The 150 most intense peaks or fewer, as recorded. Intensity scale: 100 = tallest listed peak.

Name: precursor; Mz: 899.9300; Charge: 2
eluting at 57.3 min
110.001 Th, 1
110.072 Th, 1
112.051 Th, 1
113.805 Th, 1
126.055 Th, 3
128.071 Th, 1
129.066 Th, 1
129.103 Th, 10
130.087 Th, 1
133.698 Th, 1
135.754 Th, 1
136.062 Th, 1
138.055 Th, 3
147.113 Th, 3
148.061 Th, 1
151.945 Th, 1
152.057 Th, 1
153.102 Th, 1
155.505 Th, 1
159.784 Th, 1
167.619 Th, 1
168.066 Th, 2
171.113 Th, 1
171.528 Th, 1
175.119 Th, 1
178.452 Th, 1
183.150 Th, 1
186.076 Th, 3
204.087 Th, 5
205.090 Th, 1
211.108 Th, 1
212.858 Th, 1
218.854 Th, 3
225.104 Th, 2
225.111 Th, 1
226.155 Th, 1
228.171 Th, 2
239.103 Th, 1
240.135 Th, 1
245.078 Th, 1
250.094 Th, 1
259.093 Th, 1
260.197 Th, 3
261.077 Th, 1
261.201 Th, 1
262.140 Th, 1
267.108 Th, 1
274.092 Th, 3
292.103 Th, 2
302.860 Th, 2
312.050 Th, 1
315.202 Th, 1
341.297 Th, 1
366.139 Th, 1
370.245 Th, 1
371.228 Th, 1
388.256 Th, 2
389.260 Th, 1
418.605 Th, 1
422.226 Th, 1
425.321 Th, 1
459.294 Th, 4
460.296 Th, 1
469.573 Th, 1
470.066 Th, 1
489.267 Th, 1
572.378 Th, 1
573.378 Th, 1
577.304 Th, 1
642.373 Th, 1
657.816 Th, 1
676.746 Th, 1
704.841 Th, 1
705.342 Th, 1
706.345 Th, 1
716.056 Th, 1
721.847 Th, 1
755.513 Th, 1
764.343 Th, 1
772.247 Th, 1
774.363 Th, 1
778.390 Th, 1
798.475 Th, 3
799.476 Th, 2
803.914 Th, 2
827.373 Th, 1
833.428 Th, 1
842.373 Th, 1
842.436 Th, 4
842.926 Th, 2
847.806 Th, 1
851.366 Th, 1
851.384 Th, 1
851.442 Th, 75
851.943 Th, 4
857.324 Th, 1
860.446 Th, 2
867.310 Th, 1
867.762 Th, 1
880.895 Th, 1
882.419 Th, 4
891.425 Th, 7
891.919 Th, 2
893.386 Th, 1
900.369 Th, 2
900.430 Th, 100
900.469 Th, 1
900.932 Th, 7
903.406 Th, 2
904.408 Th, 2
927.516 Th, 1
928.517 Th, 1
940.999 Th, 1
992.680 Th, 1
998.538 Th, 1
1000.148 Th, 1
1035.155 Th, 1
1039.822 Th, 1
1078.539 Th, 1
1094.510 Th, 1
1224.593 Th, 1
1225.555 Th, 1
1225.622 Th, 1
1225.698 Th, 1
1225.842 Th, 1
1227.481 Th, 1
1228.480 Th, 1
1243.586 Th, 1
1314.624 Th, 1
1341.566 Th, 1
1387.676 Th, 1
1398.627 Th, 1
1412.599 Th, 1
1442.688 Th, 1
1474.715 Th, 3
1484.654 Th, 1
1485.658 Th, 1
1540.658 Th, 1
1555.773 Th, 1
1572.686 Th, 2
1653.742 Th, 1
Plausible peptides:
- KVSSSSES[Phospho]EPELAQLK 95%
Modified residues: phosphorylation on S8
Molecular formula: C72H124N19O32P
Monoisotopic mass: 1797.8397 Da
Precursor error: +3.2 ppm
Share of listed intensity explained: 13%
Backbone bonds with an ion: 11 of 15
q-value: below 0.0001
Measured neutral mass: 1797.845 Da
Stretches of unproven order: K1-V2, S6-E7, P10-E11
Annotated peaks:
| m/z | ion |
|---|---|
| 147.113 | y1 +K |
| 260.197 | y2 +L |
| 388.256 | y3 +Q |
| 459.294 | y4 +A |
| 572.378 | y5 +L |
| 798.475 | y7 +PE |
| 927.516 | y8 +E |
| 1094.510 | y9 +S[Phospho] |
| 1484.654 | y13 |
| 228.171 | b2 +KV |
| 315.202 | b3 +S |
| 489.267 | b5 +SS |
| 705.342 | b7 +SE |
| 1227.481 | b11 |
| 129.103 | y1-H2O |
| 130.087 | y1-NH3 |
| 370.245 | y3-H2O |
| 371.228 | y3-NH3 |
| 1653.742 | y15-NH3 |
| 827.373 | y15-NH3^2 |
| 774.363 | b8-H3PO4 |
| 903.406 | b9-H3PO4 |
| 261.201 | y2 13C |
| 389.260 | y3 13C |
| 460.296 | y4 13C |
| 706.345 | b7 13C |
| 799.476 | y7 13C |
| 1228.480 | b11 13C |
| 1485.658 | y13 13C |

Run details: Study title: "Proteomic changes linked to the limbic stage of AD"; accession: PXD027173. The sample material stems from Homo sapiens. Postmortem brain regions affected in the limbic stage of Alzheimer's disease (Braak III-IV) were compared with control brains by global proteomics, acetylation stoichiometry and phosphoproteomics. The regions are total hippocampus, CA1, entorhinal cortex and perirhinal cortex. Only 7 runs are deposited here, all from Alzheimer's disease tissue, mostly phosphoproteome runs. The sample: material: brain tissue, entorhinal cortex; clinical group: Alzheimer's disease (Braak stage III-IV); extract: Fe(III)-IMAC phosphopeptide enrichment. The digesting enzyme was trypsin. Instrument = Q Exactive HF; fragmentation = HCD.